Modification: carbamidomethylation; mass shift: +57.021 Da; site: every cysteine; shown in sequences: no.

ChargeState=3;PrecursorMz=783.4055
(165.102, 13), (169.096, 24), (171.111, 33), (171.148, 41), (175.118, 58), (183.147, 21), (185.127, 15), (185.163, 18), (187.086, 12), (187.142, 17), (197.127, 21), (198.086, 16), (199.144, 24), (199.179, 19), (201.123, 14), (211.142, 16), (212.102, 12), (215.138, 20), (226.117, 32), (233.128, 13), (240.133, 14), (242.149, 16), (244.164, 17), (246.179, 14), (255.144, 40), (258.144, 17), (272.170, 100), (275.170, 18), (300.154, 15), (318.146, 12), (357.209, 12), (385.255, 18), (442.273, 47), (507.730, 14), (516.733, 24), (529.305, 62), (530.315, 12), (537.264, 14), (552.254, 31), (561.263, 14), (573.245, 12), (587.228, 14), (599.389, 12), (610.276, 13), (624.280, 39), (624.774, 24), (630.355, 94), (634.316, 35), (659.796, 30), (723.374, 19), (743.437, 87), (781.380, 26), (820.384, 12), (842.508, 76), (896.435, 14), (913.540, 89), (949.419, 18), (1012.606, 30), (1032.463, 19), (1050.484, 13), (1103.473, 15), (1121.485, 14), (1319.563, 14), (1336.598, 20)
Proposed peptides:
1) VVGTNGYEETAGSAVAVITSGIPR (confidence 99%)
Elemental formula: C101H166N28O36
Calculated monoisotopic mass: 2347.2020 Da
Bond coverage: 15 of 23
Source protein: Malate dehydrogenase (mdh, A0A0K2GHM5)
Residues: 60-83
Species: Nitrospira moscoviensis
Marked peaks:
  171.11 int(AV)
  171.15 a2
  175.12 y1
  183.15 int(IP-CO)
  187.14 int(IT-CO)
  197.13 int(IT-H2O)
  199.14 b2
  211.14 int(IP)
  215.14 int(IT)
  240.13 int(VGT-H2O)
  242.15 int(AVA)
  255.14 y2-NH3
  258.14 int(VGT)
  272.17 y2
  357.21 b4
  385.26 y3
  442.27 y4
  529.31 y5
  630.36 y6
  743.44 y7
  820.38 b8
  842.51 y8
  913.54 y9
  949.42 b9
  1012.61 y10
  1032.46 b10-H2O
  1050.48 b10
  1319.56 b14-NH3
  1336.60 b14

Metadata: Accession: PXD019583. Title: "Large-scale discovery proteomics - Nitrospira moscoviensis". Sample: Nitrospira moscoviensis. Enzyme used for proteolysis: trypsin. The measurements were made on Q Exactive.